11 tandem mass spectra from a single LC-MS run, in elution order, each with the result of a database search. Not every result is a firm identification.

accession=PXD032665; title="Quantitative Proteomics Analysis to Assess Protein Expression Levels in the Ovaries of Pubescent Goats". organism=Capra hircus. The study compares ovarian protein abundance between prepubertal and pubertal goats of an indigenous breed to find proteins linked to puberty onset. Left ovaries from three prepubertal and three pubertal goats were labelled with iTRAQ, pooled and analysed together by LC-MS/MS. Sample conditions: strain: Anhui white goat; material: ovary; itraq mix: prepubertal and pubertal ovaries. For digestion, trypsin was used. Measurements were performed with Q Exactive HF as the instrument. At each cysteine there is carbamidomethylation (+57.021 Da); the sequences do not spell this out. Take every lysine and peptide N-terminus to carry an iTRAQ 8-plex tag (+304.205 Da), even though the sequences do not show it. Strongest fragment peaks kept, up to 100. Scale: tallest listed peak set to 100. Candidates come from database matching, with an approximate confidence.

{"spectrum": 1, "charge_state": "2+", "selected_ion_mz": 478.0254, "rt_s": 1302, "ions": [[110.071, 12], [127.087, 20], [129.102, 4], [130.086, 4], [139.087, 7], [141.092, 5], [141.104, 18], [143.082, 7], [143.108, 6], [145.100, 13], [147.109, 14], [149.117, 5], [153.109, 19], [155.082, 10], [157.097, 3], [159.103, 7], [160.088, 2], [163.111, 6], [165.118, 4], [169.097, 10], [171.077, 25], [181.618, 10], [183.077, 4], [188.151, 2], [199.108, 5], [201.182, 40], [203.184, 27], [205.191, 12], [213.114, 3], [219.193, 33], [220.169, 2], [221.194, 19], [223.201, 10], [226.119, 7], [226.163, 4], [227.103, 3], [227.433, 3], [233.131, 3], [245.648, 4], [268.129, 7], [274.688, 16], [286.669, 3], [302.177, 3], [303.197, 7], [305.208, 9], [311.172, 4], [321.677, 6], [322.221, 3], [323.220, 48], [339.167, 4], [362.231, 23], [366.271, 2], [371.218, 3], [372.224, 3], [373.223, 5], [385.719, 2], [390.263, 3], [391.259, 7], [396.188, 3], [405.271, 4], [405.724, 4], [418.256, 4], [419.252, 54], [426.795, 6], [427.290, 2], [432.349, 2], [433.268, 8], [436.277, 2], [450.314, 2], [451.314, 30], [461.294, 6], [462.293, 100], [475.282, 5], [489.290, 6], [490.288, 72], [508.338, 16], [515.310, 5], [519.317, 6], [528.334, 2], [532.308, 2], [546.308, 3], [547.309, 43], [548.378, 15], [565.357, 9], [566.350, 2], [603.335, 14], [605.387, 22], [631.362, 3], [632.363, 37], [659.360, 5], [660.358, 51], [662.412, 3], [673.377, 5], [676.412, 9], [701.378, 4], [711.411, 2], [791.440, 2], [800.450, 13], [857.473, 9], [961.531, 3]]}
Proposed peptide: no reliable match

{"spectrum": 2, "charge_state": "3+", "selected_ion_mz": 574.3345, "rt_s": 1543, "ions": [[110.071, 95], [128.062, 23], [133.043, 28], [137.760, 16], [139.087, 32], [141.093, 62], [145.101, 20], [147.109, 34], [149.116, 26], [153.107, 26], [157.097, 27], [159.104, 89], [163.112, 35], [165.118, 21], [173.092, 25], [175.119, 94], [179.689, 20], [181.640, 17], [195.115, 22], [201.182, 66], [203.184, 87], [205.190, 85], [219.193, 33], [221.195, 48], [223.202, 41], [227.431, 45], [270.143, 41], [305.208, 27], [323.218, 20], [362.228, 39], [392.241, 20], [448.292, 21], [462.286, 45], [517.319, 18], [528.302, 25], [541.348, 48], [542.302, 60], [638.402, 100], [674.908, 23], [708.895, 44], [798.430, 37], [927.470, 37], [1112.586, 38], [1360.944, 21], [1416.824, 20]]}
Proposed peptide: GKECPPVVAR
Chance of being right: 90%
Calculated mass: 1719.9915 Da | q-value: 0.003 | Order not shown by the fragments: P6-A9
Peak assignments: 638.40 y6 | 175.12 y1 | 542.30 b4++ | 541.35 y5 | 462.29 b3++ | 362.23 b1 | 798.43 y7 | 927.47 y8 | 133.04 C(cam) immonium

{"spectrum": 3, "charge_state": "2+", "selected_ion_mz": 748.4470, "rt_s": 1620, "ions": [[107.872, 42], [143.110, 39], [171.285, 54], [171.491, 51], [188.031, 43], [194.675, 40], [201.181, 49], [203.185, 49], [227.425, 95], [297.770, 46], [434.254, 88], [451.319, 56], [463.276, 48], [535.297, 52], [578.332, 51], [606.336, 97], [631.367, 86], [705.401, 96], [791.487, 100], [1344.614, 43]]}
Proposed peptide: ETAVPATAK
Chance of being right: 80%
Could also be: something else, 20%
Peak assignments: 791.49 y5 | 606.34 b3 | 705.40 b4 | 434.25 b1 | 451.32 y1 | 535.30 b2 | 578.33 a3

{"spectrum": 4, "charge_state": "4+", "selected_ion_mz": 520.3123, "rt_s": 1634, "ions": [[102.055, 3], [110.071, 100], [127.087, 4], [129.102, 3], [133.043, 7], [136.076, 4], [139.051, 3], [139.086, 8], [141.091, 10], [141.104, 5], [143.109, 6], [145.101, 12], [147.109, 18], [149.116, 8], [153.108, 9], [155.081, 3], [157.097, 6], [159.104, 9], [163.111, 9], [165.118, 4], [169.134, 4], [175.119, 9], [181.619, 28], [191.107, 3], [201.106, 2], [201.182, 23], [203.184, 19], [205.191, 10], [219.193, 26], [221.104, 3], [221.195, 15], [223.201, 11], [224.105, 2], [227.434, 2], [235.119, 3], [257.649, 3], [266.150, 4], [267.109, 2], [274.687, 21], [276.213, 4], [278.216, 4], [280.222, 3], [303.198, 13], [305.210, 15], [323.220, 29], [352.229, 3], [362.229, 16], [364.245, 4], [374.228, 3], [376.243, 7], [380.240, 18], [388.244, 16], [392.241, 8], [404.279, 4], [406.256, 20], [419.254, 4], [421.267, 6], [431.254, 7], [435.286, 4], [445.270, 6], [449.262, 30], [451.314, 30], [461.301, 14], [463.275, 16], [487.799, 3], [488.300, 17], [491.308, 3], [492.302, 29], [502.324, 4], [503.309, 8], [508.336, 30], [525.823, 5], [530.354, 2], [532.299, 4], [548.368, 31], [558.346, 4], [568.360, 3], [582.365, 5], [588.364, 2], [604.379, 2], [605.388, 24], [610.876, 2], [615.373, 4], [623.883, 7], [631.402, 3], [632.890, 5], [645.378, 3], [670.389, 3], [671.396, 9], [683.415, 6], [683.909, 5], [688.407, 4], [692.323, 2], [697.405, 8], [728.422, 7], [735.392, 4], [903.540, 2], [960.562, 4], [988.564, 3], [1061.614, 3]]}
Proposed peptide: unassigned

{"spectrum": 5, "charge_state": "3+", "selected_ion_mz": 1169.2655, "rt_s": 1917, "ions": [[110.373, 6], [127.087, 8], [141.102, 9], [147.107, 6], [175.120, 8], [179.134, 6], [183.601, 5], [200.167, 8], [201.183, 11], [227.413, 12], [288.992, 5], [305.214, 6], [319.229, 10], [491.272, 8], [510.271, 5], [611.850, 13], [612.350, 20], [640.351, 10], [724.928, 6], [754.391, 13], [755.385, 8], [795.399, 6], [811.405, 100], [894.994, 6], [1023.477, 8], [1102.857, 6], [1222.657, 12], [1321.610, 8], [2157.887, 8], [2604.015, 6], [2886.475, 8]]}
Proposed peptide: no reliable match

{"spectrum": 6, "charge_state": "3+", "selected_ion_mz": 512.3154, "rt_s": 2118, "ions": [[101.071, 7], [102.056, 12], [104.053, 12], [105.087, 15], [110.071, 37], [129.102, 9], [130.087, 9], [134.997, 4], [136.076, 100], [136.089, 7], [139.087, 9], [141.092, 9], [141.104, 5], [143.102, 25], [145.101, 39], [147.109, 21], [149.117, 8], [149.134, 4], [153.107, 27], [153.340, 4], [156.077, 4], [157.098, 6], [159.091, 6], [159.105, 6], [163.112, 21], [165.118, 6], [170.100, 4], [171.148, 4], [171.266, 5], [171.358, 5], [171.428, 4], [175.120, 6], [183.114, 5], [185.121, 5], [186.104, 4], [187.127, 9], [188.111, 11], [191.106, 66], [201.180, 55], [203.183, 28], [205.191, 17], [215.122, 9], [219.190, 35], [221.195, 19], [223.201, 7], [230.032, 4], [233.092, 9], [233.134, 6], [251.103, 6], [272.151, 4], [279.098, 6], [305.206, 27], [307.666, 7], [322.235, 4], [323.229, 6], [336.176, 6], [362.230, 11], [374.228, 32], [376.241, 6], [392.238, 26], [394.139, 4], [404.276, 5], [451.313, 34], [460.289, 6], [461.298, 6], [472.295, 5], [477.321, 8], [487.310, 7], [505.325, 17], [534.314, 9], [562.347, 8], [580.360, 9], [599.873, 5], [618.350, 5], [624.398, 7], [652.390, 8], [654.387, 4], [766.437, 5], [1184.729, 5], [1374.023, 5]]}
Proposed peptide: not identified

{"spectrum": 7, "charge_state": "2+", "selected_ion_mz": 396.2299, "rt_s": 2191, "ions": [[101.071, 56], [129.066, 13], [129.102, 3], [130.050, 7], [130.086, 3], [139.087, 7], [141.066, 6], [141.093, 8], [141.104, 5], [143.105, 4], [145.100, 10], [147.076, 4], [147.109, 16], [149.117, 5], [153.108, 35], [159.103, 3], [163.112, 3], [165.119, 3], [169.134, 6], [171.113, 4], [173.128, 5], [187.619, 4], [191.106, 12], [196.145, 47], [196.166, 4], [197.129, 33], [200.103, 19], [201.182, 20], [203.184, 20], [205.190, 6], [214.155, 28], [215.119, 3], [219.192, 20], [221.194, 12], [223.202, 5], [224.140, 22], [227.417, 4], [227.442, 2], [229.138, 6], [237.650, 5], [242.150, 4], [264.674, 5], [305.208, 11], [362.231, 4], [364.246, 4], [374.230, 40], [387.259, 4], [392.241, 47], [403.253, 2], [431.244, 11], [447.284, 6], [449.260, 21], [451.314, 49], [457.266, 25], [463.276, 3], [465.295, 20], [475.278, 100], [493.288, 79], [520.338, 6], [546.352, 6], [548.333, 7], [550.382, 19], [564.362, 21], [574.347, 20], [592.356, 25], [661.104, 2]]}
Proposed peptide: no reliable match

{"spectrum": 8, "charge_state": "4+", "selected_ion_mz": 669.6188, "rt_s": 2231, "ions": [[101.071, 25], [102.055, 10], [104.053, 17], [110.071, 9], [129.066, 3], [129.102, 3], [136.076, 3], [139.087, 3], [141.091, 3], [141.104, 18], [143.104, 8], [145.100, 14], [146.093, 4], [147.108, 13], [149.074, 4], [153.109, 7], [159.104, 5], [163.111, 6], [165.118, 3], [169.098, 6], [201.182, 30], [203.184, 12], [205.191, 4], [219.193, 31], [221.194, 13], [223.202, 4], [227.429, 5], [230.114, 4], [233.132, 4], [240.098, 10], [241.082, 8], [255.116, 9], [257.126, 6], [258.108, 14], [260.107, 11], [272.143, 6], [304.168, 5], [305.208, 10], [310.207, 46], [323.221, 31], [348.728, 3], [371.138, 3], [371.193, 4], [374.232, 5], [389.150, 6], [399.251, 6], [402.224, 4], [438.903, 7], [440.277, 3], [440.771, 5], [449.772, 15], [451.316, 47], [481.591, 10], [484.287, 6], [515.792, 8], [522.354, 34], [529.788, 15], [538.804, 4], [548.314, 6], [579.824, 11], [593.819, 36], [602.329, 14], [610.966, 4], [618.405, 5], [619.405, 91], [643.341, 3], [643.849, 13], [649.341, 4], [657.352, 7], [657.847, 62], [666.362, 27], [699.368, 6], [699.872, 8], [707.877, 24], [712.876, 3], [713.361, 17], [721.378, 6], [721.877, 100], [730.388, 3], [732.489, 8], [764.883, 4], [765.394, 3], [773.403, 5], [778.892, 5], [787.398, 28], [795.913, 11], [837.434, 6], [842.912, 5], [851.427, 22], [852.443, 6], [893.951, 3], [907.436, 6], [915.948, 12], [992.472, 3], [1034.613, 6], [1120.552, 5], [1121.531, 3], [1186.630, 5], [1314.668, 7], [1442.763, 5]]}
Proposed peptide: unassigned

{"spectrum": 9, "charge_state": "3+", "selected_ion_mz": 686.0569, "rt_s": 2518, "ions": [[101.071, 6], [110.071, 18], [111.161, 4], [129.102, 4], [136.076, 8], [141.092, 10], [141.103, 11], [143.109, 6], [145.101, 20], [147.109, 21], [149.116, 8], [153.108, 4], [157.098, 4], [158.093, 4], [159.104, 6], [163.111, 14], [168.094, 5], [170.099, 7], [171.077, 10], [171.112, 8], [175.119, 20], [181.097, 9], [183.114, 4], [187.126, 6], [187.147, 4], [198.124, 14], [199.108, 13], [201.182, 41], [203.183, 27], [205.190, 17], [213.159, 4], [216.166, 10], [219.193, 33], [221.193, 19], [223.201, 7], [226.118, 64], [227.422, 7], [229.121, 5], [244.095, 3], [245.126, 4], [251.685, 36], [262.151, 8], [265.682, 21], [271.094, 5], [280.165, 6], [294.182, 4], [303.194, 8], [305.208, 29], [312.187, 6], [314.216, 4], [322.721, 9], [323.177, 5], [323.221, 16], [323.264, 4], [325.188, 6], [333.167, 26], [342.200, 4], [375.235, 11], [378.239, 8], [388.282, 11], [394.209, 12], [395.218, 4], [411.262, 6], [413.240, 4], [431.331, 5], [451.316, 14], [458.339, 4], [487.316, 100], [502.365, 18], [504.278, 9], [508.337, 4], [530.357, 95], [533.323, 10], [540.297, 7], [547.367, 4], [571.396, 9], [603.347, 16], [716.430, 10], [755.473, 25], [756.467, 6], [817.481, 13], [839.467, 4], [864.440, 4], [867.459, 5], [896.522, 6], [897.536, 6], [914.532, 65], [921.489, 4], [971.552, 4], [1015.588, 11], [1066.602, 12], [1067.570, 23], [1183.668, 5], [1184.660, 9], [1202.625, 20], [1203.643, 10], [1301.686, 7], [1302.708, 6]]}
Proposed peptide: no reliable match

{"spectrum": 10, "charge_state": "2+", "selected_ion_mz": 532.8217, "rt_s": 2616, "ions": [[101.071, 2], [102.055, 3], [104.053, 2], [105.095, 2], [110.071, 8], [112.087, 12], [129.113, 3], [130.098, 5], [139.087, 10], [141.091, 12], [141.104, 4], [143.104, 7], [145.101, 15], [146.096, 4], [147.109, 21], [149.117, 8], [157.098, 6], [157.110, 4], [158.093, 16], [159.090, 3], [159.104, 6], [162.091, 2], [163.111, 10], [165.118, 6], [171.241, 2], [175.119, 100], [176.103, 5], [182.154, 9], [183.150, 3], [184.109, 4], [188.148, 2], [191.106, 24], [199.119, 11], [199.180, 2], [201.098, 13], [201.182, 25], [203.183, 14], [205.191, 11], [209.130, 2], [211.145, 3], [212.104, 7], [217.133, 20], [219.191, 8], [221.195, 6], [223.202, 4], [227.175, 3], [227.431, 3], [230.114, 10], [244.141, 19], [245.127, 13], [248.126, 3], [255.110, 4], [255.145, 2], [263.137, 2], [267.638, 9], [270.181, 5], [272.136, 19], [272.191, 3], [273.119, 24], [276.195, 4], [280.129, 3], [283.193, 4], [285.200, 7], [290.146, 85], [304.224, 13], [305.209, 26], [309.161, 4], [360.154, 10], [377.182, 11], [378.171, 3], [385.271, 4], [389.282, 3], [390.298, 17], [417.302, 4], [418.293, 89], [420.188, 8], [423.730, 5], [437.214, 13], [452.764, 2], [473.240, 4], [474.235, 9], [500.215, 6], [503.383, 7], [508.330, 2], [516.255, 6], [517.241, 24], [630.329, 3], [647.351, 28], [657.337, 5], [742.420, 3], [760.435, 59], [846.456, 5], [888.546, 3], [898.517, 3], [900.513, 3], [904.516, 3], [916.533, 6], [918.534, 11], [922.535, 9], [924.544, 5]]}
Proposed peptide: no peptide assigned

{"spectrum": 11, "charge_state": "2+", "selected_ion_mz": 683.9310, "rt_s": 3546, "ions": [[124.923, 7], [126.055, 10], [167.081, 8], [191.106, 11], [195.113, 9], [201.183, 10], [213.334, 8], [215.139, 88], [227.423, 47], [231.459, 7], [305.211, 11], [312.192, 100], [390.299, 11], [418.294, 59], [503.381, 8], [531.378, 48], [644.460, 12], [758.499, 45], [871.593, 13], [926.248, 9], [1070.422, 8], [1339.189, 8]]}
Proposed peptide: LILNLPSPPV
Chance of being right: 95%
Calculated mass: 1365.8538 Da | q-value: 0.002 | Order not shown by the fragments: P6-S7, P9-V10
Peak assignments: 312.19 y3 | 215.14 y2 | 418.29 b1 | 531.38 b2 | 758.50 b4 | 871.59 b5 | 644.46 b3 | 305.21 whole tag | 390.30 a1 | 195.11 internal PP | 503.38 a2